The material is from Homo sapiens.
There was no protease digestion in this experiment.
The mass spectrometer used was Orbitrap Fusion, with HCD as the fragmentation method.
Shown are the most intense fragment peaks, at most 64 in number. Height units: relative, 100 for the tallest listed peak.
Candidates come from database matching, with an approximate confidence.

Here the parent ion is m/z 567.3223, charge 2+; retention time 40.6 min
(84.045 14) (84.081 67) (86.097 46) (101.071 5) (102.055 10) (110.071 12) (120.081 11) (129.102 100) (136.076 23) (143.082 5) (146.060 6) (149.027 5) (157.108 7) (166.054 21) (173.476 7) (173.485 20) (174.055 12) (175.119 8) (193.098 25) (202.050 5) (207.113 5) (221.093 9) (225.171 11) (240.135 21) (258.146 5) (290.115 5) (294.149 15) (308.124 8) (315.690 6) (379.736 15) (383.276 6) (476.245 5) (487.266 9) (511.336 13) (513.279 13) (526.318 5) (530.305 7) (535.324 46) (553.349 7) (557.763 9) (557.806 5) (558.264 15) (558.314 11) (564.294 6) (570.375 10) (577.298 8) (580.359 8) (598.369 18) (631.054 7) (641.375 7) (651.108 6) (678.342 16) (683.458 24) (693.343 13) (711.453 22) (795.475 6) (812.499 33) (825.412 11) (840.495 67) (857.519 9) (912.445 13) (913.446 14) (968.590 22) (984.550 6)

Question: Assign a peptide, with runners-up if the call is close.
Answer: RILQSLEKM[Oxidation]
Confidence: 0.99

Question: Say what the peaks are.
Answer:
immonium K-NH3	84.081
b(7)	840.495
immonium L/I	86.097
parent-CH4SO²⁺	535.324
a(7)	812.499
a(6)	683.458
b(6)	711.453
b(8)	968.590
y(1)	166.054
b(5)	598.369
y(2)	294.149
immonium E-H2O	84.045
b(4)	511.336
parent-H2O²⁺	558.314
immonium E	102.055
a(5)	570.375
b(5)-H2O	580.359
b(3)	383.276
immonium Q	101.071

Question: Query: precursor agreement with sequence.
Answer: Expected m/z 567.3210; deviation +2.3 ppm.

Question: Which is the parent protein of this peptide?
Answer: Nuclear pore complex protein Nup153 (NUP153, P49790), residues 310 to 318.

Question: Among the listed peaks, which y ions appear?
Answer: y1 and y2.